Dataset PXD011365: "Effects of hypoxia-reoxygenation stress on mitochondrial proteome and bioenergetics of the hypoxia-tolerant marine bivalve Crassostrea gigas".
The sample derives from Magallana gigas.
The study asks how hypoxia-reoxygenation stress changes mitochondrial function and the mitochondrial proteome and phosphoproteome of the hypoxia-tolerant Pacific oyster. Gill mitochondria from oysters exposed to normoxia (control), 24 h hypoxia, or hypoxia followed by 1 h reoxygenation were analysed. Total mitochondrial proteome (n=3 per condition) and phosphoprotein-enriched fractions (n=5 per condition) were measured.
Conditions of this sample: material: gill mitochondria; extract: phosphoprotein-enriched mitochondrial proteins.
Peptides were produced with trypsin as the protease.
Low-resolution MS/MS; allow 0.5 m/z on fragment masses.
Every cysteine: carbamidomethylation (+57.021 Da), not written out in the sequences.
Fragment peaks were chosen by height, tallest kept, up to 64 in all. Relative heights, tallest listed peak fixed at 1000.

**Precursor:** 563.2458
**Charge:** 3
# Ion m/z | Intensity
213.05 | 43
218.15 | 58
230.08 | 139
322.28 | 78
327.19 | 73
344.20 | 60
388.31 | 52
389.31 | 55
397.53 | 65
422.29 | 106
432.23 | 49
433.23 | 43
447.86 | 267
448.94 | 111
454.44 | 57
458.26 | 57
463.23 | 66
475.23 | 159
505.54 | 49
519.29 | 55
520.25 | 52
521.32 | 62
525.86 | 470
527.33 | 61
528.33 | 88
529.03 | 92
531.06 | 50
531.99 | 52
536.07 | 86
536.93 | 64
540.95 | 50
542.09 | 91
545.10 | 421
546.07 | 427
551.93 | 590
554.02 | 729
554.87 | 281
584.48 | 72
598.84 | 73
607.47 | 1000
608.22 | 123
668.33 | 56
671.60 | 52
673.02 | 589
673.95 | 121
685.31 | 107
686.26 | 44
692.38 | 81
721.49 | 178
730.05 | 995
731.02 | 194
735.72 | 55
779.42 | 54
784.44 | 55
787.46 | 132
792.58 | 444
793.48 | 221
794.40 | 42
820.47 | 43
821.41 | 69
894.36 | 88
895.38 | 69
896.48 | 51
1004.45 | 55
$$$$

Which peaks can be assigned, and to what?
213.05: b2-17, 230.08: b2, 327.19: b3-17, 344.20: b3, 447.86: y8^2, 475.23: b4, 525.86: y9^2, 607.47: y10^2, 673.02: y11^2, 685.31: b11^2, 730.05: y12^2, 787.46: y13^2, 894.36: y8

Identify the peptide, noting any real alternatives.
NDNMYRPYNNSGSR
Reliability: 99%

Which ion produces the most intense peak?
m/z 607.47: y10^2, the last 10 residues (YRPYNNSGSR), charge 2+.

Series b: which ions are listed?
b2, b3, b4 and b11.